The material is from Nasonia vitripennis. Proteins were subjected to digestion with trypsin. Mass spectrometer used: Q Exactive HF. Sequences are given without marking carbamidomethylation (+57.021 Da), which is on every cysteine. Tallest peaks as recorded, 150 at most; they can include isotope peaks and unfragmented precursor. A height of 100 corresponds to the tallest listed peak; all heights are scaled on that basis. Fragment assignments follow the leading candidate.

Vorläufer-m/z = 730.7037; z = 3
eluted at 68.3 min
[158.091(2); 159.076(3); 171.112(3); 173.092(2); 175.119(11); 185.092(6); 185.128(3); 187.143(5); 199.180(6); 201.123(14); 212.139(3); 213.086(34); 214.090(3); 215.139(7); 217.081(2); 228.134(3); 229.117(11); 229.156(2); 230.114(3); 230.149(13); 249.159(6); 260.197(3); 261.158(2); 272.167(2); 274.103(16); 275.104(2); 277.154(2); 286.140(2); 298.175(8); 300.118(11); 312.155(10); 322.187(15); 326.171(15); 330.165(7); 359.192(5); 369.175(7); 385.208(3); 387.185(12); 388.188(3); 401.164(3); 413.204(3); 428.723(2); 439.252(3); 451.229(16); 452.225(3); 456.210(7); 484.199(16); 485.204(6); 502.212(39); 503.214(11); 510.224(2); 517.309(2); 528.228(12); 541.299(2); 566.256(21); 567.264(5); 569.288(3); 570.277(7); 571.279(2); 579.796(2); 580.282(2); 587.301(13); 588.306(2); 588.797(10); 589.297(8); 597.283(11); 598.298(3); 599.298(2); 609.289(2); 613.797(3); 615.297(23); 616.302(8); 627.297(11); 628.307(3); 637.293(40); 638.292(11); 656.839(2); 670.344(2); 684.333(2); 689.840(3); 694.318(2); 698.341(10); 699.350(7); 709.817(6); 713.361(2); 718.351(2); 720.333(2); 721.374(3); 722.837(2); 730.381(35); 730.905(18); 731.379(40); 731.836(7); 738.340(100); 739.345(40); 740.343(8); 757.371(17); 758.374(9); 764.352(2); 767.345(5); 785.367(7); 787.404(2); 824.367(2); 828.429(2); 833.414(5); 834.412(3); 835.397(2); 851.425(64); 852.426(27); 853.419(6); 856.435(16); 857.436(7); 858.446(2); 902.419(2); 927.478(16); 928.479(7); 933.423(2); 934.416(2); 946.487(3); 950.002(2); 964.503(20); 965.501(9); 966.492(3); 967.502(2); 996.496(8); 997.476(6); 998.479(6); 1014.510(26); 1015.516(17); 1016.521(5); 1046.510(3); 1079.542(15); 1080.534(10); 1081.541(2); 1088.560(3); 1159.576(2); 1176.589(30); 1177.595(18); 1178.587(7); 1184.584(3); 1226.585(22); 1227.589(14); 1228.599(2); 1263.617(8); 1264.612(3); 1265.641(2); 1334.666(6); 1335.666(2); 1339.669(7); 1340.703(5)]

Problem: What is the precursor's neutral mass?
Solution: Take the m/z, subtract 1.00728, multiply what remains by 3, and you get 2189.089 Da.

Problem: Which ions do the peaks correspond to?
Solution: y(1)-17 = 158.091, int(AS) = 159.076, int(VA) = 171.112, int(TA) = 173.092, y(1) = 175.119, int(SP) = 185.092, int(LT-28) = 187.143, int(EV-28) = 201.123, b(2)-18 = 212.139, int(PD) = 213.086, int(PD) M+1 = 214.090, int(LT) = 215.139, int(SE) = 217.081, int(EV) = 229.117, b(2) = 230.149, int(SPD) = 300.118, int(PDV) = 312.155, y(2) = 322.187, int(PDI) = 326.171, int(SEVA) = 387.185, int(SEVA) M+1 = 388.188, int(SPDI) = 413.204, b(8)^2+ = 428.723, int(PDIL) = 439.252, y(3) = 451.229, int(PDVSE) = 528.228, b(5) = 541.299, y(4) = 566.256, y(4) M+1 = 567.264, y(10)-18^2+ = 579.796, y(10)-17^2+ = 580.282, y(10)^2+ = 588.797, y(10)^2+ M+1 = 589.297, b(12)^2+ = 613.797, int(PDVSEV) = 627.297, y(5) = 637.293, y(5) M+1 = 638.292, b(13)^2+ = 670.344, y(6)-18 = 720.333, y(6) = 738.340, y(6) M+1 = 739.345, y(6) M+2 = 740.343, b(7) = 757.371, b(7) M+1 = 758.374, y(7)-18 = 833.414, y(7)-18 M+1 = 834.412, y(7) = 851.425, y(7) M+1 = 852.426, b(8) = 856.435, b(8) M+1 = 857.436, b(8) M+2 = 858.446, b(9) = 927.478, b(9) M+1 = 928.479, y(8) = 964.503, y(8) M+1 = 965.501, b(10)-18 = 996.496, b(10)-17 = 997.476, b(10)-17 M+1 = 998.479, b(10) = 1014.510, b(10) M+1 = 1015.516, b(10) M+2 = 1016.521, y(9) = 1079.542, y(10) = 1176.589, y(10) M+1 = 1177.595, b(12) = 1226.585, b(12) M+1 = 1227.589, b(12) M+2 = 1228.599, y(11) = 1263.617, y(11) M+1 = 1264.612, y(12) = 1334.666, y(12) M+1 = 1335.666, b(13) = 1339.669

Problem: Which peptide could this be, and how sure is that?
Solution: TKPDVSEVASPDILTADEFR
Confidence: confident
Close rivals: nothing close

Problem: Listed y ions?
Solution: y1, y2, y3, y4, y5, y6, y7, y8, y9, y10, y11 and y12.

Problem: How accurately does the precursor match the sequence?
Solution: That is an error of +1.9 ppm, since the calculated m/z is 730.7023.